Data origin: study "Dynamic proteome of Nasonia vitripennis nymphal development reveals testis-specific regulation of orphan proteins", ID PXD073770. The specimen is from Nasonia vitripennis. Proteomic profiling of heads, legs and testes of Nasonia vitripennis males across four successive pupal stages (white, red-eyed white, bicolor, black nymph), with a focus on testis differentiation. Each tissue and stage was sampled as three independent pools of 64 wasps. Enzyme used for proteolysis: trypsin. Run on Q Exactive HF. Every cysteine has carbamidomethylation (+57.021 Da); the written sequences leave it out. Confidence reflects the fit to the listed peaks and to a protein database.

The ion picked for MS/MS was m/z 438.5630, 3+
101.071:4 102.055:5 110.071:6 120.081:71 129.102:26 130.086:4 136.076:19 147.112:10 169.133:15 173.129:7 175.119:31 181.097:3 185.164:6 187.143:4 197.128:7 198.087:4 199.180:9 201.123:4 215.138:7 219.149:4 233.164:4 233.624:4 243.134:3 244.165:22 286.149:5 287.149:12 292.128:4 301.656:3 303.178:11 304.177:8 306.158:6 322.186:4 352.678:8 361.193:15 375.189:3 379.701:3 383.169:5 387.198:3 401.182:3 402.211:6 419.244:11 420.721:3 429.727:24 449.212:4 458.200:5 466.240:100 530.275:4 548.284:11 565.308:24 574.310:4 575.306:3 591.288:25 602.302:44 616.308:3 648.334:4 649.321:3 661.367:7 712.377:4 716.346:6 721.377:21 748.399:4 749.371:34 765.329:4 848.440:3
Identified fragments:
* 101.071 = imm. Q
* 120.081 = imm. F
* 136.076 = imm. Y
* 175.119 = y1
* 233.624 = y3++
* 286.149 = y2-NH3
* 287.149 = b2-NH3
* 292.128 = YQ internal
* 301.656 = b5++
* 303.178 = y2
* 304.177 = b2
* 375.189 = b6++
* 449.212 = y3-NH3
* 466.240 = y3
* 548.284 = y4-NH3
* 565.308 = y4
* 574.310 = a5
* 602.302 = b5
* 712.377 = y5
* 721.377 = a6
* 749.371 = b6
* 848.440 = b7
Interpretation: FRPSNFVYQR
Reliability: very strong, 99%
Runners-up: none
Calculated mass: 1312.6677 Da; Precursor mass error: -0.4 ppm; Matched intensity: 58%; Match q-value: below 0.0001; Organism: Nasonia vitripennis; Observed mass: 1312.667 Da